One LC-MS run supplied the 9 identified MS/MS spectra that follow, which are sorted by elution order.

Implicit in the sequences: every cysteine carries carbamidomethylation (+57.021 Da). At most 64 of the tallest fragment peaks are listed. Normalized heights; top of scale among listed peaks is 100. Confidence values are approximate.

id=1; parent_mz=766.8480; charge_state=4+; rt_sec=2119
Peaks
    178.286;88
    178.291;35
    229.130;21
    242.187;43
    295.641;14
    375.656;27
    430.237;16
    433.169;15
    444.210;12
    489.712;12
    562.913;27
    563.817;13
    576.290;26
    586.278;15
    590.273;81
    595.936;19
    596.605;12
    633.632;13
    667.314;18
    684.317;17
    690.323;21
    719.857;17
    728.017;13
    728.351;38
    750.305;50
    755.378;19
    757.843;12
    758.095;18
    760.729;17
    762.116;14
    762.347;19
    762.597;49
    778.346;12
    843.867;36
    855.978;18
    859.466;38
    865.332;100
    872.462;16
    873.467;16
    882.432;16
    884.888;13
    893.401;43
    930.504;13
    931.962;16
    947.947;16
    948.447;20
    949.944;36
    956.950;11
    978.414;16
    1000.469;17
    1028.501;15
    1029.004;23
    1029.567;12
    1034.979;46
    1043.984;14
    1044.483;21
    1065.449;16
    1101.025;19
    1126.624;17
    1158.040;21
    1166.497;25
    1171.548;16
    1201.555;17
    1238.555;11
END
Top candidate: AEKDPEEGGM[Oxidation]RPNQMVLTSIDCPTCGR, fairly high, 85%; else other, very low, 15%
Annotation: 295.641 y5²⁺, 375.656 y6²⁺, 433.169 y7²⁺, 444.210 b4, 489.712 y8²⁺, 562.913 b15³⁺, 590.273 y5, 595.936 b16³⁺, 633.632 b17³⁺, 667.314 b18³⁺, 750.305 y6, 762.347 precursor-H2O⁴⁺, 762.597 precursor-NH3⁴⁺, 778.346 b14²⁺, 843.867 b15²⁺, 865.332 y7, 884.888 b16-NH3²⁺, 893.401 b16²⁺, 949.944 b17²⁺, 978.414 y8, 1000.469 b18²⁺, 1034.979 b19-H2O²⁺, 1043.984 b19²⁺, 1044.483 b19²⁺ iso1, 1065.449 y9, 1158.040 b21²⁺, 1166.497 y10

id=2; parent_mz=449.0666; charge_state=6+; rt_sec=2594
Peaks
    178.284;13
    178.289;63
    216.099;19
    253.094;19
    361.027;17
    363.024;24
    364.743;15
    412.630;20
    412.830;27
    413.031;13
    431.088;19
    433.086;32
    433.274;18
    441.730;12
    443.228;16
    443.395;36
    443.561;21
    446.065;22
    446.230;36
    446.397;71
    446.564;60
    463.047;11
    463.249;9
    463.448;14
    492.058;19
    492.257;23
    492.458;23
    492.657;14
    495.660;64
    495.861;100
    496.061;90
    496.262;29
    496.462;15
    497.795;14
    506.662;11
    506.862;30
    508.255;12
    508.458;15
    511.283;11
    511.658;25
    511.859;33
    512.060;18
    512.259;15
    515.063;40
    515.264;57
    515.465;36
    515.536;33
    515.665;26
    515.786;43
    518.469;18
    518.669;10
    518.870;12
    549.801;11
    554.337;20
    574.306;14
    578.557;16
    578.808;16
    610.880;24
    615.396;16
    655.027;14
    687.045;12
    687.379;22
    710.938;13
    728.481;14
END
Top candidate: TNYDHPSAMDHSLLLEHLQALKR, fairly high, 90%
Annotation: 216.099 b2, 364.743 y6²⁺, 433.274 y7²⁺, 446.065 precursor-H2O⁶⁺, 446.230 precursor-NH3⁶⁺, 446.397 precursor-NH3⁶⁺ iso1, 446.564 precursor-NH3⁶⁺ iso2, 497.795 y8²⁺, 554.337 y9²⁺, 610.880 y10²⁺, 615.396 y5, 687.045 y18³⁺, 687.379 y18³⁺ iso1, 710.938 y12²⁺, 728.481 y6

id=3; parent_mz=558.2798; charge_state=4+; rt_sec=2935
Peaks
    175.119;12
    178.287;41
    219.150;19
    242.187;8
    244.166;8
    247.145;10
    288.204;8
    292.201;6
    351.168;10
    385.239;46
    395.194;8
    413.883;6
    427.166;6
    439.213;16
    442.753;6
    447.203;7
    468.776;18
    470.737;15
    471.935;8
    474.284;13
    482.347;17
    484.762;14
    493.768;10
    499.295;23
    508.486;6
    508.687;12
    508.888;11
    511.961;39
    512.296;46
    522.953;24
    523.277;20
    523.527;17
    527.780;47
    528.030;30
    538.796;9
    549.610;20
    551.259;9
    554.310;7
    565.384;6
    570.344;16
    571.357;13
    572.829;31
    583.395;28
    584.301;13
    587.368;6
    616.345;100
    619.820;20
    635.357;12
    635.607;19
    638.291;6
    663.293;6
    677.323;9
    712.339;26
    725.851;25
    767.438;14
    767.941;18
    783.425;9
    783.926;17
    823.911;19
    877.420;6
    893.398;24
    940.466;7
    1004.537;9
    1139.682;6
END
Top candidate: RHDEIFAAINAVSESDAQTR, fairly high, 90%
Annotation: 175.119 y1, 447.203 y8²⁺, 470.737 b8²⁺, 584.301 b10²⁺, 619.820 b11²⁺, 677.323 y6, 893.398 y8, 940.466 b8

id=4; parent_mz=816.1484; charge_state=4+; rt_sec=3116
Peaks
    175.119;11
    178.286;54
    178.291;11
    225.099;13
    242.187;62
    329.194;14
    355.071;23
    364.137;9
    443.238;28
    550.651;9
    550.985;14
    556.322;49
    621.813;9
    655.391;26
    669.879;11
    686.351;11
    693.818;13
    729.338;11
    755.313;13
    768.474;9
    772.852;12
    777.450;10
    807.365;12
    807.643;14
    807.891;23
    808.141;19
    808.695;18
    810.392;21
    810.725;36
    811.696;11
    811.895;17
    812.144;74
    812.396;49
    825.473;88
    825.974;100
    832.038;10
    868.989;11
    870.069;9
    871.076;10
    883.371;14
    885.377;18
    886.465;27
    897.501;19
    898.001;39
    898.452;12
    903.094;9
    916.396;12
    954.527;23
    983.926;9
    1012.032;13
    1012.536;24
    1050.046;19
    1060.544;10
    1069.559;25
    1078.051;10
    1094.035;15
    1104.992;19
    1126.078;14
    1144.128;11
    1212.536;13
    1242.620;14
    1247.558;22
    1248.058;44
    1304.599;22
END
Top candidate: RSHWSEQQQNNDNGSPTLEVDALVLNPGR, fairly high, 90%
Annotation: 175.119 y1, 329.194 y3, 443.238 y4, 556.322 y5, 655.391 y6, 768.474 y7, 811.895 precursor-NH3⁴⁺, 832.038 b22³⁺, 983.926 b17²⁺, 1104.992 b19²⁺, 1247.558 b22²⁺, 1248.058 b22²⁺ iso1

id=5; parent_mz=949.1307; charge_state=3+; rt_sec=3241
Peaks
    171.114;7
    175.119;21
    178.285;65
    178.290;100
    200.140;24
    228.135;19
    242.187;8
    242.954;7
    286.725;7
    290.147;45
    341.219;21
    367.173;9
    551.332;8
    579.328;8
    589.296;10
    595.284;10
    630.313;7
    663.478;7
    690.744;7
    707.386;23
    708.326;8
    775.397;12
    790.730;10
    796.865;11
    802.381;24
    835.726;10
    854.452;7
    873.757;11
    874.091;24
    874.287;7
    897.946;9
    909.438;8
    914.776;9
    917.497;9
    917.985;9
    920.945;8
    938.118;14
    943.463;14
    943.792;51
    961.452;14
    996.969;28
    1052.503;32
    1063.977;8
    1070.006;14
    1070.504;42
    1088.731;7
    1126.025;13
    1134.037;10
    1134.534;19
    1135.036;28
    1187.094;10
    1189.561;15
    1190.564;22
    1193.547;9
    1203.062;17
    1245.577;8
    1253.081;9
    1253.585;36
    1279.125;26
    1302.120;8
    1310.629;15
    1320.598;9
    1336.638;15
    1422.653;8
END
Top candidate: NLITHQFAGGTIGNTMHNYSVLADDR, high, 99%
Annotation: 175.119 y1, 200.140 a2, 228.135 b2, 290.147 y2, 341.219 b3, 367.173 THQ internal, 551.332 a5, 579.328 b5, 589.296 y5, 595.284 y10²⁺, 707.386 b6, 775.397 y7, 796.865 y14²⁺, 835.726 y23³⁺, 854.452 b7, 943.463 precursor-NH3³⁺, 1052.503 y9, 1070.006 y20²⁺, 1070.504 b20-H2O²⁺, 1134.037 y21²⁺, 1134.534 y21²⁺ iso1, 1135.036 y21²⁺ iso2, 1189.561 y10, 1193.547 y22-H2O²⁺, 1253.081 y23²⁺, 1320.598 y11

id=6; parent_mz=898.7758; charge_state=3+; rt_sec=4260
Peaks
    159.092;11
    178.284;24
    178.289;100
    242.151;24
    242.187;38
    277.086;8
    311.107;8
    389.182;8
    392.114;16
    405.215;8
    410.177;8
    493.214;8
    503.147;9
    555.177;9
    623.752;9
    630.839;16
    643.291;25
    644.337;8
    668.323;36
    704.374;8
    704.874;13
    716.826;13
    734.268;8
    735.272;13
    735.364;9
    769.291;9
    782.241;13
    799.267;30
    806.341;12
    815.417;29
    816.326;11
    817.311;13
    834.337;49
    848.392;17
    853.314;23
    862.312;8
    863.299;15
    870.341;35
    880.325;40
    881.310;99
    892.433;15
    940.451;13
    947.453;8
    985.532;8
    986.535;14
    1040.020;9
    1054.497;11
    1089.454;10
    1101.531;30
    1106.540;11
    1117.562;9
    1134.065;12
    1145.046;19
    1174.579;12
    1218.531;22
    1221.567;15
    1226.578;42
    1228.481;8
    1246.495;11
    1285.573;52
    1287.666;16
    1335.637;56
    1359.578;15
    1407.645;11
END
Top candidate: DKLITCASEVGIWDYQPDEVVEK, fairly high, 90%
Annotation: 159.092 immonium W, 644.337 b12²⁺, 815.417 y7, 940.451 b16²⁺, 1106.540 y9, 1117.562 b10, 1174.579 b11, 1221.567 y10, 1287.666 b12, 1407.645 y11

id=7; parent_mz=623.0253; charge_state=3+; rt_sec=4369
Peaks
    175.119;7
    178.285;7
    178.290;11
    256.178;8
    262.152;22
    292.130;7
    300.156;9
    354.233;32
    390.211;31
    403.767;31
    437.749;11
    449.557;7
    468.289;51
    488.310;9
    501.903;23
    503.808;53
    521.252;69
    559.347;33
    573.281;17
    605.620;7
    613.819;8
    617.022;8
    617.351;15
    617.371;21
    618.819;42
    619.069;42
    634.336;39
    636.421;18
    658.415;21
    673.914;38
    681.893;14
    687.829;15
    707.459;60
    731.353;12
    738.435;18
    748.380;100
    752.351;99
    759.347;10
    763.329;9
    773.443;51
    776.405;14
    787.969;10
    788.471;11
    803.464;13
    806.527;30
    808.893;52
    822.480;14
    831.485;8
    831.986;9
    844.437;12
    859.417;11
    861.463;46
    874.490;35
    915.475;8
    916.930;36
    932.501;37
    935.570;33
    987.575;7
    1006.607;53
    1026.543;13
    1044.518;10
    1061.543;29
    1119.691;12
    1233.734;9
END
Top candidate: VRPGILAVEALNLMQSR, high, 99%
Annotation: 175.119 y1, 256.178 b2, 262.152 y2, 300.156 AVE internal, 354.233 b7²⁺, 390.211 y3, 403.767 b8²⁺, 468.289 b9²⁺, 503.808 b10²⁺, 521.252 y4, 617.022 precursor-H2O³⁺, 617.351 precursor-NH3³⁺, 617.371 b12²⁺, 634.336 y5, 636.421 b6, 673.914 b13²⁺, 707.459 b7, 731.353 y6-NH3, 748.380 y6, 803.464 b15²⁺, 806.527 b8, 844.437 y7-NH3, 861.463 y7, 915.475 y8-NH3, 932.501 y8, 935.570 b9, 1006.607 b10, 1044.518 y9-NH3, 1061.543 y9, 1119.691 b11, 1233.734 b12

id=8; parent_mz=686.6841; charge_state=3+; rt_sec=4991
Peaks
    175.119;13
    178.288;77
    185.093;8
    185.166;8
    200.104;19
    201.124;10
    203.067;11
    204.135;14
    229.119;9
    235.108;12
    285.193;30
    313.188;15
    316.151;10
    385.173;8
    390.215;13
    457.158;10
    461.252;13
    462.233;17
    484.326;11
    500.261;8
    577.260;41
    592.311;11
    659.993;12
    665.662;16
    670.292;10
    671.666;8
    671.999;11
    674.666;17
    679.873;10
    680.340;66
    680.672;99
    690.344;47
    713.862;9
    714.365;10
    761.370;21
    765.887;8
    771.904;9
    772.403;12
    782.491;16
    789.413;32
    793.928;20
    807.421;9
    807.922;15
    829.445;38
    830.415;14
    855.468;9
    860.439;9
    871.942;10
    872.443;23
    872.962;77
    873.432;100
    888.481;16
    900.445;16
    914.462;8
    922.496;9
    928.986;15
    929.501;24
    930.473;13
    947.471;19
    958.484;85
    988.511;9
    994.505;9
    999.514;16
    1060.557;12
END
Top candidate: AAGLSQYEHLIDDAIAWGK, high, 99%
Annotation: 200.104 b3, 204.135 y2, 285.193 a4, 313.188 b4, 390.215 y3, 461.252 y4, 592.311 b11²⁺, 765.887 y13²⁺, 873.432 y15²⁺, 947.471 b18-H2O²⁺, 958.484 y17²⁺, 988.511 y9

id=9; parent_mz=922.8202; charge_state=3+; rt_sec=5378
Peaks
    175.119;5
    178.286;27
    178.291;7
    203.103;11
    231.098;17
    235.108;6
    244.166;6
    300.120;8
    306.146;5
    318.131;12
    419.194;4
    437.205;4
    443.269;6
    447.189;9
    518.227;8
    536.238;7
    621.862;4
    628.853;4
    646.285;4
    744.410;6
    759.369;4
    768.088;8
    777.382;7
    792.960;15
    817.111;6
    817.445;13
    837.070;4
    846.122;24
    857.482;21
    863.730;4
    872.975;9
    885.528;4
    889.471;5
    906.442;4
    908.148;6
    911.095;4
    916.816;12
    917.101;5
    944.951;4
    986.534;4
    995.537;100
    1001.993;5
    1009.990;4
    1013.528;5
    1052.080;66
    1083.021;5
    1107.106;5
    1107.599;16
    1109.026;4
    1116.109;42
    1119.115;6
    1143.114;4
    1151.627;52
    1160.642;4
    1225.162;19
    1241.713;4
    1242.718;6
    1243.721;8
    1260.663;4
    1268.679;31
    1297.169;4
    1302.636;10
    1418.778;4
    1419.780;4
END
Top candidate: TESFAQLFEESLKEIETRPGSIVR, fairly high, 90%
Annotation: 175.119 y1, 203.103 a2, 231.098 b2, 235.108 SF internal, 300.120 b3-H2O, 306.146 SFA internal, 318.131 b3, 443.269 y8²⁺, 447.189 b4-H2O, 518.227 b5-H2O, 536.238 b5, 628.853 y11²⁺, 646.285 b6-H2O, 759.369 b7-H2O, 777.382 b7, 792.960 y14²⁺, 817.111 y21³⁺, 817.445 y21³⁺ iso1, 846.122 y22³⁺, 857.482 y15²⁺, 885.528 y8, 906.442 b8-H2O, 916.816 precursor-H2O³⁺, 986.534 y17-H2O²⁺, 995.537 y17²⁺, 1052.080 y18²⁺, 1107.106 y19-H2O²⁺, 1107.599 y19-NH3²⁺, 1116.109 y19²⁺, 1143.114 y20-NH3²⁺, 1151.627 y20²⁺, 1225.162 y21²⁺, 1268.679 y22²⁺

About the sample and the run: The sample material stems from Escherichia coli. The study examines how the 30S ribosomal subunit is recruited to mRNAs by ribosomal protein bS1 and RNA polymerase, combining cryo-EM, single-molecule fluorescence and whole-cell cross-linking mass spectrometry. These runs are peptide size-exclusion fractions of one cross-linked E. coli sample enriched by RNA polymerase (RpoB) pull-down, each injected once or twice. Protease: trypsin. Peptides were fragmented with HCD and the spectra were recorded on Orbitrap Fusion Lumos.